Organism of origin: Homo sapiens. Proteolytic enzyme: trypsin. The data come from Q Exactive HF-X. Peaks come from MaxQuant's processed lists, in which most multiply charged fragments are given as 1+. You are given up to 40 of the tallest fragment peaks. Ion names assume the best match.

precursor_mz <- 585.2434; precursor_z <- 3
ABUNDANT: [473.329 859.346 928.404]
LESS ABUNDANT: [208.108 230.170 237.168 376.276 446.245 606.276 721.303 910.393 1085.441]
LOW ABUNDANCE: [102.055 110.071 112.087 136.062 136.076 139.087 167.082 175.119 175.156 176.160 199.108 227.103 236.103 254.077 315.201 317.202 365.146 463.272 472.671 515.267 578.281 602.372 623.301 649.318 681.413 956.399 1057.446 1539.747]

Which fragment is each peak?
102.055,E immonium
199.108,int PE-CO
227.103,int PE
230.170,whole tag
237.168,y(2)++
317.202,b(1)
376.276,y(1)
446.245,b(2)
473.329,y(2)
578.281,a(3)
602.372,y(3)
606.276,b(3)
681.413,y(4)-H2O
721.303,b(4)

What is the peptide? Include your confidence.
1. (tmt)-SEC(cam)DS(ph)S(ph)PEPK(tmt) [0.99]

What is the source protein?
Serine/arginine repetitive matrix protein 2 (SRRM2, Q9UQ35), residues 1478 to 1487.

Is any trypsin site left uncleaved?
There are none.